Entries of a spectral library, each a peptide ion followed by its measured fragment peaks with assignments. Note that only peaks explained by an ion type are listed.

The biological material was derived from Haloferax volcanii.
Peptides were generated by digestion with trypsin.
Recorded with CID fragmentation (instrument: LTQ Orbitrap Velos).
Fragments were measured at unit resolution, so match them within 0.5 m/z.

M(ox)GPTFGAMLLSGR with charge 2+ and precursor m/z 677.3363
319.31 : 122 y3
385.28 : 51 b4-H2O
432.30 : 147 y4
433.40 : 43 y4 isotope
532.30 : 183 b5-H2O
533.39 : 33 b5-H2O isotope
545.48 : 185 y5
546.54 : 54 y5 isotope
550.29 : 117 b5
566.46 : 161 y11-H2O++
575.60 : 411 y11++
747.63 : 145 y7
748.63 : 48 y7 isotope
791.52 : 35 b8-H2O
804.52 : 999 y8
805.61 : 339 y8 isotope
904.49 : 42 b9-H2O
922.56 : 65 b9
951.63 : 271 y9
952.67 : 68 y9 isotope
1052.74 : 41 y10
1122.64 : 44 b11
1149.85 : 129 y11
1150.77 : 58 y11 isotope
How sure: 99%

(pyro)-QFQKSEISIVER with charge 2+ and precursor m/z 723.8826
304.29 : 91 y2
387.27 : 73 b3
403.37 : 90 y3
497.38 : 88 b4-H2O
516.47 : 84 y4
530.94 : 70 y9++
574.41 : 56 a5
602.47 : 150 b5
603.52 : 410 y5
604.45 : 136 y5 isotope
731.52 : 48 b6
844.69 : 62 b7
845.66 : 624 y7
846.63 : 150 y7 isotope
932.67 : 999 y8
933.72 : 580 y8 isotope
1060.77 : 111 y9
1115.78 : 54 a10
How sure: 98%